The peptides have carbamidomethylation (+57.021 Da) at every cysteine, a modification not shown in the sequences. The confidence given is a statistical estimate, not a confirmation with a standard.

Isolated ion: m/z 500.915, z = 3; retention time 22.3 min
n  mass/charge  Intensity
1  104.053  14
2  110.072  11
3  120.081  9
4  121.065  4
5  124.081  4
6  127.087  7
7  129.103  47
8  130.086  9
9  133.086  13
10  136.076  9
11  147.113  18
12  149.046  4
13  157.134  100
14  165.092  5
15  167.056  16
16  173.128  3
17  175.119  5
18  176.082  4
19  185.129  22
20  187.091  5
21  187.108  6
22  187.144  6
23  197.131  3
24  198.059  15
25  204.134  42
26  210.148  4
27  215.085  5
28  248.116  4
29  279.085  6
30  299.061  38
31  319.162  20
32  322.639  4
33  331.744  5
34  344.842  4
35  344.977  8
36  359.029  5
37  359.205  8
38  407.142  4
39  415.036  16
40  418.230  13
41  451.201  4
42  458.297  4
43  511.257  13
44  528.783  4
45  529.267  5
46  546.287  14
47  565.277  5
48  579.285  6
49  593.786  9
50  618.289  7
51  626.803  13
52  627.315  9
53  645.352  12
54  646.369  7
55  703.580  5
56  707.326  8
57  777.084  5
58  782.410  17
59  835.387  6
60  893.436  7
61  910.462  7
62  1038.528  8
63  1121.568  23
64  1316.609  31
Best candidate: AIMM(+15.99)QQHVQVDGK
Confidence in the match: 0.50
Other possibilities: AIM(+15.99)MQQHVQVDGK 0.45
These differ only in where the modification sits.
Precursor neutral mass: 1499.723 Da
Peak labels for the leading candidate: 157.134 a2, 129.103 y1-H2O, 204.134 y2, 1316.609 y11, 1121.568 y10-CH4SO, 185.129 b2, 319.162 y3, 147.113 y1, 782.410 y7, 546.287 y5, 104.053 M immonium, 511.257 y9-NH3^2, 418.230 y4, 645.352 y6, 110.072 H immonium, 130.086 y1-NH3, 1038.528 y9, 910.462 y8, 893.436 y8-NH3, 187.108 y2-NH3, 279.085 MM(+15.99) internal, 529.267 y5-NH3, 407.142 MM(+15.99)Q internal

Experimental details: The sample was obtained from Candida albicans. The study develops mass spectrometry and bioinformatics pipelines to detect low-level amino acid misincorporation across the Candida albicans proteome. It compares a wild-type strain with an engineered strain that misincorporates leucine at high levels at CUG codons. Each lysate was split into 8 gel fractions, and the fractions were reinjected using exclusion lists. The sample: strain: T0; genotype: wild type; material: cells; medium: YPD; time: exponential phase (OD 1.0-1.5). The digesting enzyme was trypsin. The instrument was Q Exactive.